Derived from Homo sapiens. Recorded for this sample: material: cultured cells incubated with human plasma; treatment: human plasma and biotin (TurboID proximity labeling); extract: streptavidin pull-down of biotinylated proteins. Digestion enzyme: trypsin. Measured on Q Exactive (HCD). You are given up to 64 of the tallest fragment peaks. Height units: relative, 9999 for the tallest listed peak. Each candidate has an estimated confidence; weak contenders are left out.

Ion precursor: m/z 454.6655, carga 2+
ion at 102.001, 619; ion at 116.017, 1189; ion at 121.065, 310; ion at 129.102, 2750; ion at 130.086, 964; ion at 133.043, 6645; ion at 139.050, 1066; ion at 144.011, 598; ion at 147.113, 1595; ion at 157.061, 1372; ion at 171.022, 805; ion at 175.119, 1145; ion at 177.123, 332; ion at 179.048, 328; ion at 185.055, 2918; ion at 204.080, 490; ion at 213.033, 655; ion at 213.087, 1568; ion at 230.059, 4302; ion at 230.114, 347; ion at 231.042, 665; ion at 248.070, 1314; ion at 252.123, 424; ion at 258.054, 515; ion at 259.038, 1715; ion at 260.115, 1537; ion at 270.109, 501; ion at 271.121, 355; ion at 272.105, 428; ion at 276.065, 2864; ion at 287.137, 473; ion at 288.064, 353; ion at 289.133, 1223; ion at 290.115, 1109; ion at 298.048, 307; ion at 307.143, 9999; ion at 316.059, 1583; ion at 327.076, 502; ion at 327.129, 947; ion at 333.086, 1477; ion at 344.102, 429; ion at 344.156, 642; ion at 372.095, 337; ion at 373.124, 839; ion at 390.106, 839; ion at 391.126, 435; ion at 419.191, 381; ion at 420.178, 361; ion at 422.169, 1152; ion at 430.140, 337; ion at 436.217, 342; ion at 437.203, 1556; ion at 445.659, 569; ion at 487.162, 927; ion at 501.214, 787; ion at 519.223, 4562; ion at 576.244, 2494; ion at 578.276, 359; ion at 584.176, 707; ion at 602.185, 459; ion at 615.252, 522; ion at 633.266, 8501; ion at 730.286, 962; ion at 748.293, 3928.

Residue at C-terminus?
K (lysine).

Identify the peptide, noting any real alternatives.
1. C(cam)DGGPDC(cam)K - 99%

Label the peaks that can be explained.
y1	147.113
y2	307.143
y3	422.169
y4	519.223
y4²⁺	260.115
y5	576.244
y6	633.266
y7	748.293
b2	276.065
b3	333.086
b4	390.106
b5	487.162
b6	602.185
y1-H2O	129.102
y1-NH3	130.086
y2-H2O	289.133
y2-NH3	290.115
y4-H2O	501.214
y6-H2O	615.252
y7-H2O	730.286
b2-H2O	258.054
b4-H2O	372.095
b6-H2O	584.176
a1	133.043
a2	248.070
parent-H2O²⁺	445.659
internal-PD	213.087
internal-GPD	270.109
internal-DGGP	327.129
internal-GPDC(cam)	430.140

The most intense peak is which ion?
Ion: y2. m/z: 307.143. Corresponds to the last 2 residues (CK), charge 1+.

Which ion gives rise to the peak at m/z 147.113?
m/z 147.113 is y1: the last residue (K), charge 1+.

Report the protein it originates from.
Low-density lipoprotein receptor (LDLR, P01130), residues 216 to 223.

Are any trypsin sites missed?
None.